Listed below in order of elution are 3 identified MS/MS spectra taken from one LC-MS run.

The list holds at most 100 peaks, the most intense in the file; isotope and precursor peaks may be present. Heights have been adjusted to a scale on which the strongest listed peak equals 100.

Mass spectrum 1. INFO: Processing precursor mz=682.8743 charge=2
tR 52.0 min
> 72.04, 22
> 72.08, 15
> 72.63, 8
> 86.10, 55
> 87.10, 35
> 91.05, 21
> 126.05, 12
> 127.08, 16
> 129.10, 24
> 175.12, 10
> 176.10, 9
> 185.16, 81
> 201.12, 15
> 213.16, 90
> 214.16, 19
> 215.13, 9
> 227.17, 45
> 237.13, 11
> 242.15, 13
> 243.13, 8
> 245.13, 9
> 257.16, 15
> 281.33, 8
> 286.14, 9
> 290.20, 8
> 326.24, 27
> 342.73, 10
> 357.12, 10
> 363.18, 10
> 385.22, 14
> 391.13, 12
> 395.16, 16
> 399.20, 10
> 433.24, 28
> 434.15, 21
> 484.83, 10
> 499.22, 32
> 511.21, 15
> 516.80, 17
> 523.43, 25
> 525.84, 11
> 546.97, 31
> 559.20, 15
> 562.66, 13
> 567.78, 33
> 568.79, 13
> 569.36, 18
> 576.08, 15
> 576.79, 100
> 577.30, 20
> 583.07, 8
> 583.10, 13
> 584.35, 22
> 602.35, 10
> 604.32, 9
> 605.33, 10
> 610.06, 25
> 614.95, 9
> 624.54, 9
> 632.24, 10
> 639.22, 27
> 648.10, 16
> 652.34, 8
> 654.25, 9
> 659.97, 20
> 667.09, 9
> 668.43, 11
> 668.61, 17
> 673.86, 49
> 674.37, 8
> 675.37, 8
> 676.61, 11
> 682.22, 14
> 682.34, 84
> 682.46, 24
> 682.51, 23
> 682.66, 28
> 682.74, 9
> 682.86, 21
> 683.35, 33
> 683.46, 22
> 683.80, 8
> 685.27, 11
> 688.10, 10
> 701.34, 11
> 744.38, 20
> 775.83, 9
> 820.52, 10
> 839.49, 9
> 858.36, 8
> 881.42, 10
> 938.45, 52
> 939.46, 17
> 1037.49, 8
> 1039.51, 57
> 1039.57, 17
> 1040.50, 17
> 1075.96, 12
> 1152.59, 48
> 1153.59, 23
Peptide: VILTGYNGIASEK
P(correct): 99%
Precursor error: -0.5 ppm; Cleavages seen: 6 of 12; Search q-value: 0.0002; Order not shown by the fragments: V1-I2, Y6-N7, G8-A10, S11-K13
Matched peaks:
363.18 y3 +SEK
604.32 y6 +GIA
881.42 y8 +YN
938.45 y9 +G
1039.51 y10 +T
1152.59 y11 +L
576.79 y11^2+
213.16 b2 +VI
326.24 b3 +L
129.10 y1-H2O
701.34 y7-NH3
567.78 y11-H2O^2+
744.38 b7-NH3
185.16 a2
673.86 prec-H2O^2+
242.15 GIA internal
72.08 Imm-V
86.10 Imm-L/I
214.16 b2 13C
577.30 y11^2+ 13C
674.37 prec-H2O^2+ 13C
939.46 y9 13C
1153.59 y11 13C

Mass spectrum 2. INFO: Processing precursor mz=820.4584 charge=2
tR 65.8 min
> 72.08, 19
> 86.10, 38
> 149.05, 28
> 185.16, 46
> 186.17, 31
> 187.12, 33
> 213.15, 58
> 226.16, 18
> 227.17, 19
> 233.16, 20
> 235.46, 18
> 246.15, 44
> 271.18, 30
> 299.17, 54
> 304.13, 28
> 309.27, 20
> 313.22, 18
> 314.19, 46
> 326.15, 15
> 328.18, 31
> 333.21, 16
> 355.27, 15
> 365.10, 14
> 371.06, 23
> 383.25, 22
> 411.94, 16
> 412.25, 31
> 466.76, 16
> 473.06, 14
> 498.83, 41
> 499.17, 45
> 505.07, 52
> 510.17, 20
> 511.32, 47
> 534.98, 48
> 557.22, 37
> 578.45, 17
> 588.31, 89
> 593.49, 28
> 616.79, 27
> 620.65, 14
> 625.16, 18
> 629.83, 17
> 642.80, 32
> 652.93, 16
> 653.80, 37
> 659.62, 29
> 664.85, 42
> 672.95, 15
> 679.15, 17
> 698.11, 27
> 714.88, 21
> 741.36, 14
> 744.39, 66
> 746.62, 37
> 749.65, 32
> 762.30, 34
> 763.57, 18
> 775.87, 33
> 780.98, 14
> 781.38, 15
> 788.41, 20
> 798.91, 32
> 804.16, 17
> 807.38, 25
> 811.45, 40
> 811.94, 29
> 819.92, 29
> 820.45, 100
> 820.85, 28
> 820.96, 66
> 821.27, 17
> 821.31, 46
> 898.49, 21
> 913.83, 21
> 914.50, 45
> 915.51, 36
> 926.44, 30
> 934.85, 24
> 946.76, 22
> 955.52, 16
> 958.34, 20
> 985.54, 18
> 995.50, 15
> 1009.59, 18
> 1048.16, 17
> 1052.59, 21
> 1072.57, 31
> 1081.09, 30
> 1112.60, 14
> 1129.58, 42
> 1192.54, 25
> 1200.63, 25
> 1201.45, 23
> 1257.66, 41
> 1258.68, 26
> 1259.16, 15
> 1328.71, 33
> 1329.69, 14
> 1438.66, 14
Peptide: IVVAGAGSAGIGVLNDAR
P(correct): 99%
Precursor error: -1.9 ppm; Cleavages seen: 11 of 17; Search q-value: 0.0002; Order not shown by the fragments: I1-V2, G10-I11, G12-V13, L14-D16, A17-R18
Matched peaks:
246.15 y2 +AR
588.31 y5 +LND
744.39 y7 +GV
914.50 y9 +GI
985.54 y10 +A
1072.57 y11 +S
1129.58 y12 +G
1200.63 y13 +A
1257.66 y14 +G
1328.71 y15 +A
664.85 y15^2+
213.15 b2 +IV
511.32 b6
1052.59 b13
185.16 a2
811.45 prec-H2O^2+
72.08 Imm-V
86.10 Imm-L/I
811.94 prec-H2O^2+ 13C
915.51 y9 13C

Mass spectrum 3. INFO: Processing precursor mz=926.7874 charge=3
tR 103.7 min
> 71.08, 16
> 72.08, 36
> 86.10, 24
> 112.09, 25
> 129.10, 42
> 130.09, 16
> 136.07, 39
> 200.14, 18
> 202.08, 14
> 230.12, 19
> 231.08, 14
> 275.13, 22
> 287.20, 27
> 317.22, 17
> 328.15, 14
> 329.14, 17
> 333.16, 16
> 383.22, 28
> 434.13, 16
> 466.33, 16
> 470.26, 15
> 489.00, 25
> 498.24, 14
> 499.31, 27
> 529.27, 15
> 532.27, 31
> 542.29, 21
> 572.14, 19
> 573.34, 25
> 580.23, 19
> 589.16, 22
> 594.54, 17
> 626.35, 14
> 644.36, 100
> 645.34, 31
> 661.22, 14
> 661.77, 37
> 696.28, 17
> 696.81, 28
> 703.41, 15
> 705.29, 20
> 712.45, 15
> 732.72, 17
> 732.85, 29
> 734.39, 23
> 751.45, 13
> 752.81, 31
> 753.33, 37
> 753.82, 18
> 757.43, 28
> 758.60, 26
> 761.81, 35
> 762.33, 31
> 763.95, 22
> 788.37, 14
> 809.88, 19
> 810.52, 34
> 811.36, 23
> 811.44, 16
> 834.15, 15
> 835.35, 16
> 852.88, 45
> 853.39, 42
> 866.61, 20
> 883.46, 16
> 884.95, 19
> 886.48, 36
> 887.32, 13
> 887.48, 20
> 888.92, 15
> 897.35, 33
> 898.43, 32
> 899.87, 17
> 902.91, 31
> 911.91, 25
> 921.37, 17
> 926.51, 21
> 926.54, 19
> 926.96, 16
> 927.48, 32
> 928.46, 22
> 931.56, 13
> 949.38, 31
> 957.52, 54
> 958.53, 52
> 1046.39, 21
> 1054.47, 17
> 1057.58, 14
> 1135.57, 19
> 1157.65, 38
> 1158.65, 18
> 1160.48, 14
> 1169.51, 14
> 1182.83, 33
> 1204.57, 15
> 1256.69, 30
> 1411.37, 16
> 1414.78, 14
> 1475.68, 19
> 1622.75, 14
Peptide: NDDEDAKEELYSLVTVAEIPTEGLK
P(correct): 99%
Precursor error: -3.3 ppm; Cleavages seen: 12 of 24; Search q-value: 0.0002; Order not shown by the fragments: N1-D5, A6-E9, T15-V16, P20-E22, G23-K25
Matched peaks:
317.22 y3 +GLK
644.36 y6 +PTE
757.43 y7 +I
886.48 y8 +E
957.52 y9 +A
1157.65 y11 +TV
1256.69 y12 +V
589.16 b5
1046.39 b9
580.23 b10^2+ +L
661.77 b11^2+ +Y
705.29 b12^2+ +S
761.81 b13^2+ +L
811.36 b14^2+ +V
129.10 y1-H2O
130.09 y1-NH3
626.35 y6-H2O
470.26 y9-H2O^2+
572.14 b5-NH3
696.28 b12-H2O^2+
752.81 b13-H2O^2+
753.33 b13-NH3^2+
852.88 b15-H2O^2+
902.91 b16-NH3^2+
202.08 a2
328.15 PTE internal
72.08 Imm-V
86.10 Imm-L/I
136.07 Imm-Y
853.39 b15-H2O^2+ 13C
887.48 y8 13C
958.53 y9 13C
1158.65 y11 13C

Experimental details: The sample was obtained from Morus alba. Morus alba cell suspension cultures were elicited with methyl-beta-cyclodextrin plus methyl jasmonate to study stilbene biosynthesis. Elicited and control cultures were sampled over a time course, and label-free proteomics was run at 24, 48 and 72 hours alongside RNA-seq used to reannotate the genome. Sample conditions: material: suspension culture cells; extract: total protein, phenol extraction, tryptic digest. Digested with trypsin. The peptide ions were fragmented by CID; the mass spectrometer was 6550 iFunnel Q-TOF LC/MS.